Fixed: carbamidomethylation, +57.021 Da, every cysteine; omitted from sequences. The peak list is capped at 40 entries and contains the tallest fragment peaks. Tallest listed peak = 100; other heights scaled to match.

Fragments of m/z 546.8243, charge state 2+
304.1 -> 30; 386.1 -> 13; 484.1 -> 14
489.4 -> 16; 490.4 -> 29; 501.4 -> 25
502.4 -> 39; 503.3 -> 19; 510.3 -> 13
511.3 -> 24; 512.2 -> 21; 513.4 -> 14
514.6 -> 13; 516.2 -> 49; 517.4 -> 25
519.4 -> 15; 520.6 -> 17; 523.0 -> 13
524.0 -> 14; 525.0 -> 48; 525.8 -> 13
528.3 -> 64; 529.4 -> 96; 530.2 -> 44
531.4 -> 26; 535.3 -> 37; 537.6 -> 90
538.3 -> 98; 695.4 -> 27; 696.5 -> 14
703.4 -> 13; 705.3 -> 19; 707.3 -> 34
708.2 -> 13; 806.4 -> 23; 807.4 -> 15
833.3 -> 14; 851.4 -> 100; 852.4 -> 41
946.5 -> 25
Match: KLNSLGYGIK [medium]; or LKGVGESFKK [very low]
Another sequence also explains some of the peaks.
Precursor neutral mass: 1091.634 Da
Annotation, taking the likeliest candidate: y8 = 851.4 | b8 = 833.3 | b9 = 946.5 | y8 isotope = 852.4

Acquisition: Derived from Mus musculus. Sample details: material: pulmonary artery smooth muscle cells; treatment: hypoxia. The proteins were cleaved with trypsin. MS/MS acquired on Orbitrap Fusion ETD. Fragment m/z values are accurate only to about 0.5.